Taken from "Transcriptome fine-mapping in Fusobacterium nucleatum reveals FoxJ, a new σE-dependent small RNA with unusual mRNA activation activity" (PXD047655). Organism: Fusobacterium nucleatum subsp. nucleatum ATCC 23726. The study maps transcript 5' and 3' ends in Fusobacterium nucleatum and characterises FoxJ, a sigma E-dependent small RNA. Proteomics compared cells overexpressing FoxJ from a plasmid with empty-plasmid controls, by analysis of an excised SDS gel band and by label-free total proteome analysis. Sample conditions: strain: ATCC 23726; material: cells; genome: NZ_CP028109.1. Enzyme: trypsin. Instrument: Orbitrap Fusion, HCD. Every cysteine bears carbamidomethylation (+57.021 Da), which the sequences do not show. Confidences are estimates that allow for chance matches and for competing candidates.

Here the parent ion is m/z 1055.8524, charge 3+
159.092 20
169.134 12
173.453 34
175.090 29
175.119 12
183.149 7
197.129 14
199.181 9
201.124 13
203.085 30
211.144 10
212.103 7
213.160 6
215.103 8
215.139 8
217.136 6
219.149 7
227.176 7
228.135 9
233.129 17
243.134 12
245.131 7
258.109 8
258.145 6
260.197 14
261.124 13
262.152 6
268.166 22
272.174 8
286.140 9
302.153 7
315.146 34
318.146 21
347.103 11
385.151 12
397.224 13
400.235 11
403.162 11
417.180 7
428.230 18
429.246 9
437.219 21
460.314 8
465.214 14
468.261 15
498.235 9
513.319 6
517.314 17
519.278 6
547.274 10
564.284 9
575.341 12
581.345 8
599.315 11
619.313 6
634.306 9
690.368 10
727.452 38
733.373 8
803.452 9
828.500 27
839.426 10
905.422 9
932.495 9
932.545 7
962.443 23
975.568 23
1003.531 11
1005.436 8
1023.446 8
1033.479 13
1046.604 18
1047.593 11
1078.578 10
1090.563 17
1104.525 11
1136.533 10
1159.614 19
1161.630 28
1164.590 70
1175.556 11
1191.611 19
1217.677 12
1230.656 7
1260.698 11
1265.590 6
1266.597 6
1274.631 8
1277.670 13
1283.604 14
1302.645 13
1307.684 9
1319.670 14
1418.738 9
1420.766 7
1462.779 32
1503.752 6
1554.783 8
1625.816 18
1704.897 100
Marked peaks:
a2: 219.149
y2: 260.197
y4: 460.314
y5: 575.341
b5: 619.313
y6: 690.368
y7: 803.452
y8: 932.495
y9: 1003.531
b9-H2O: 1005.436
b9: 1023.446
y10: 1090.563
b10: 1136.533
y11: 1191.611
b11-H2O: 1265.590
b11-H2O 13C: 1266.597
b11: 1283.604
y12-NH3: 1302.645
y12: 1319.670
y13: 1418.738
Best match: FVKDEMEGSIFPYGFVQTSAELDDTVIK - probable
Modified residues: none; Intensity explained: 15%; Bond coverage: 15 of 27; Protein match: V-type ATP synthase subunit D (ntpD, D5RFM5); Residues: 108-135; Species: Fusobacterium nucleatum; Stretches of unproven order: F1-E5, M6-S9, P12-F15, T25-V26, I27-K28